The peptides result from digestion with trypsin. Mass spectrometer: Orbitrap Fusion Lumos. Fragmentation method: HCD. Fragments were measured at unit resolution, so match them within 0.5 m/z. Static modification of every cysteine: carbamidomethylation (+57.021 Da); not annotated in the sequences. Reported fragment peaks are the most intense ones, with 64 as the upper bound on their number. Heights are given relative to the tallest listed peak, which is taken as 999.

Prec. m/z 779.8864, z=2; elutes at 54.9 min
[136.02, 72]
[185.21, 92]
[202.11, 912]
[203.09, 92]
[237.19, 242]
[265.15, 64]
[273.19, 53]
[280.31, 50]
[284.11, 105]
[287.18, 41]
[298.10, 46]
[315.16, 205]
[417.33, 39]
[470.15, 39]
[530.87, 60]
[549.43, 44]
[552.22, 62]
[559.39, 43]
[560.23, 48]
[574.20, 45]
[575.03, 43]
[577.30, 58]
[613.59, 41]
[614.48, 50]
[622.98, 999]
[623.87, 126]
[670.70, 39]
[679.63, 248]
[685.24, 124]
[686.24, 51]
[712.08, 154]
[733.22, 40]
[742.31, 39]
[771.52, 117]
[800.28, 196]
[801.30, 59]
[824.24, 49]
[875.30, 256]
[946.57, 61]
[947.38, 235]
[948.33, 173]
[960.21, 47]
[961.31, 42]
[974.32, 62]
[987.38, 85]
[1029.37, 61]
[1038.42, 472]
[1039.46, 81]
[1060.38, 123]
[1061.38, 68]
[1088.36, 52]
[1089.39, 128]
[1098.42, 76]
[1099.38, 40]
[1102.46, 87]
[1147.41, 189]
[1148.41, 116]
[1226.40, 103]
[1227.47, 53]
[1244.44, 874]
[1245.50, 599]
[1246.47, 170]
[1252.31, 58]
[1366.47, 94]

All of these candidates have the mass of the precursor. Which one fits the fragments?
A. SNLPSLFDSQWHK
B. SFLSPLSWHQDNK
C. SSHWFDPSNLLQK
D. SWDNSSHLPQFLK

Answer: A
Matched b and y ions per candidate: 16 for A, 0 for B, 3 for C and 0 for D.

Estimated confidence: very strong, 99%
Ion assignments:
202.11 b2
284.11 y2
287.18 a3
298.10 b3-17
315.16 b3
470.15 y3
530.87 y8(2+)
574.20 y9(2+)
622.98 y10(2+)
679.63 y11(2+)
685.24 y5
686.24 y5 iso1
742.31 b7-17
800.28 y6
801.30 y6 iso1
947.38 y7
948.33 y7 iso1
1060.38 y8
1061.38 y8 iso1
1089.39 b10
1147.41 y9
1148.41 y9 iso1
1244.44 y10
1245.50 y10 iso1